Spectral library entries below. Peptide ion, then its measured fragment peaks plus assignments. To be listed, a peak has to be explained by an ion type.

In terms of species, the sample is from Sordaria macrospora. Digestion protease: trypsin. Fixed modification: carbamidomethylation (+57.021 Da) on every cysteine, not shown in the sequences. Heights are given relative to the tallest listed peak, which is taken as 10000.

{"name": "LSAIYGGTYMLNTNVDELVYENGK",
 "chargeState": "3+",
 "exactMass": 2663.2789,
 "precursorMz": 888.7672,
 "mz": [186.123,201.123,204.135,245.075,249.160,254.150,272.160,277.154,301.150,318.177,344.144,357.250,358.162,379.160,385.243,429.208,430.192,435.222,447.219,457.228,520.310,548.307,593.253,610.283,692.332,709.352,745.380,822.438,933.456,951.478,1039.485,1048.487,1049.467,1057.496,1066.505,1165.568,1170.592,1279.624,1380.644,1477.663,1590.757],
 "rel": [438,707,1239,980,889,5229,3503,836,968,3442,334,3037,814,442,1376,1292,725,1020,2878,654,430,547,1307,10000,362,6128,510,2338,1002,1741,1227,338,1188,1290,8789,2988,846,1488,696,2183,423],
 "label": ["y2-H2O","b2","y2","DE internal","IY-CO internal","b3-H2O","b3","IY internal","y3-NH3","y3","VDE internal","a4","DEL internal","YGGT internal","b4","y4-H2O","y4-NH3","SAIY internal","y4","VDEL internal","a5","b5","y5-NH3","y5","y6-NH3","y6","b8-H2O","y7","y8-H2O","y8","b10-H2O","y9-H2O","y9-NH3","b10","y9","y10","b11","y11","y12","y13-NH3","y14-NH3"]}
Reliability: 0.99

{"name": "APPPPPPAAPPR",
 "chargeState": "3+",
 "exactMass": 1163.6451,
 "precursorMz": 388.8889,
 "mz": [141.102,167.117,169.097,175.119,185.116,195.113,240.133,255.146,266.150,272.172,292.166,304.679,335.208,337.187,351.212,352.196,363.202,369.223,401.732,432.259,434.238,440.261,450.258,460.256,498.784,511.298,531.293,557.309,591.326,608.351,654.360,705.403,725.394,802.456,899.502],
 "rel": [3962,767,2725,1483,356,1799,195,178,1156,552,512,987,475,349,285,1466,5200,3096,1541,1207,316,2695,1423,5366,421,3628,199,2258,153,10000,181,6147,224,2903,275],
 "label": ["a2","PP-CO internal","b2","y1","y3++","PP internal","PAA internal","y2-NH3","b3","y2","PPP internal","y6++","a4","PPAA internal","y3-H2O","y3-NH3","b4","y3","y8++","a5","PPPAA internal","y4","y9++","b5","y10++","y5","PPPPAA internal","b6","y6-NH3","y6","b7","y7","b8","y8","y9"]}
Reliability: 0.98

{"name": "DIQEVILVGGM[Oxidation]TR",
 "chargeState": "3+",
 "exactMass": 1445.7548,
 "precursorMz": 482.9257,
 "mz": [101.071,175.119,185.164,201.123,212.104,213.160,229.118,240.098,258.109,276.166,318.660,339.165,340.149,342.202,357.177,371.192,416.226,458.222,470.260,473.246,480.223,486.219,537.244,557.292,567.279,568.262,572.314,585.287,636.310,685.399,698.375,749.392,798.485,811.449,862.478],
 "rel": [530,872,1223,4651,177,434,1377,290,1570,273,378,539,454,411,2389,187,764,188,526,6362,1317,4224,10000,591,666,353,4001,4211,4429,1678,2092,1605,298,445,237],
 "label": ["immonium Q","y1","VI-CO internal","a2","y3++","VI internal","b2","QE-H2O internal","QE internal","y2","y6++","b3-H2O","b3-NH3","EVI internal","b3","IQE internal","y4-CH4SO","a4","IQEV internal","y5-CH4SO","y4","b4","y5","a5","b5-H2O","b5-NH3","y6-CH4SO","b5","y6","y7-CH4SO","b6","y7","y8-CH4SO","b7","y8"]}
Reliability: 0.99